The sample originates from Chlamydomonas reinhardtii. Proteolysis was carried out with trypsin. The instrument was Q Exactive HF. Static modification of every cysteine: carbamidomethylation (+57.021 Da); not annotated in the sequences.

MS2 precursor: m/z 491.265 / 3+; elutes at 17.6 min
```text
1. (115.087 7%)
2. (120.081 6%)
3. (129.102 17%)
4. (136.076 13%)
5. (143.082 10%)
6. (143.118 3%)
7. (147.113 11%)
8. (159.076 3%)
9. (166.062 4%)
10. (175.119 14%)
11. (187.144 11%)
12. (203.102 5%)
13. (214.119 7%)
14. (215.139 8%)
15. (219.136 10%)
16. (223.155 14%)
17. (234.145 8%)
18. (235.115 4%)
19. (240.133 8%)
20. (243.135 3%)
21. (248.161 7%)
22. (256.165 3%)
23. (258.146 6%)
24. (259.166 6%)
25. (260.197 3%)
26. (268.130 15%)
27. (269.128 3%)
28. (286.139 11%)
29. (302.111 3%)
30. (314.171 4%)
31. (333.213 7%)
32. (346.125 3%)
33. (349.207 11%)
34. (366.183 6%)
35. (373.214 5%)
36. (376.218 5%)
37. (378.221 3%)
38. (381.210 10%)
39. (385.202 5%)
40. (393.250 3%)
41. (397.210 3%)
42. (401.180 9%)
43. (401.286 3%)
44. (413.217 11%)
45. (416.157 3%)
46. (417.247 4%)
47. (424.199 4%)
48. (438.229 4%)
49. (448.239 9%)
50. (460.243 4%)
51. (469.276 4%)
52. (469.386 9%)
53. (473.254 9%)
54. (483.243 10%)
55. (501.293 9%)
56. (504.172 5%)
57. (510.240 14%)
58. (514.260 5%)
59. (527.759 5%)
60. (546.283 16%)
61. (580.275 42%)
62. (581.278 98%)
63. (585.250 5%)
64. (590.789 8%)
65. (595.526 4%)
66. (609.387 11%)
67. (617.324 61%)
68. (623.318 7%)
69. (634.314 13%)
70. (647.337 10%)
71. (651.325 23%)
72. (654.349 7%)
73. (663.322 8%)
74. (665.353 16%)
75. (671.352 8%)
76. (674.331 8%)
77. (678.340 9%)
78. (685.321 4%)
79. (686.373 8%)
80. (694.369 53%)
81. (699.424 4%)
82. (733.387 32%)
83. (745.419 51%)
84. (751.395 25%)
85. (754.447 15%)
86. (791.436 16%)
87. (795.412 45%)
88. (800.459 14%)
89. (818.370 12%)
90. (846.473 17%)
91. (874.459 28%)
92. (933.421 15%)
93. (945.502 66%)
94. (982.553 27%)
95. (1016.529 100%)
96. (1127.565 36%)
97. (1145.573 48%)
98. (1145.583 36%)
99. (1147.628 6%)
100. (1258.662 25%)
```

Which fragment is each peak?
{"175.119": "y1", "417.247": "y3", "546.283": "y4", "617.324": "y5", "745.419": "y6", "373.214": "y6^2+", "874.459": "y7", "945.502": "y8", "473.254": "y8^2+", "1016.529": "y9", "1145.583": "y10", "1258.662": "y11", "665.353": "y12^2+", "143.082": "b2", "214.119": "b3", "1127.565": "y10-18", "115.087": "a2", "256.165": "internal AAI", "314.171": "internal AIE"}

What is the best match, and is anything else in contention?
AAAIEAAEKAELER - 0.99

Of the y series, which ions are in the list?
y1, y3, y4, y5, y6, y7, y8, y9, y10, y11 and y12.

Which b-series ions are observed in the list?
b2 and b3.

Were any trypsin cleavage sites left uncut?
Number missed: 1, directly after K9.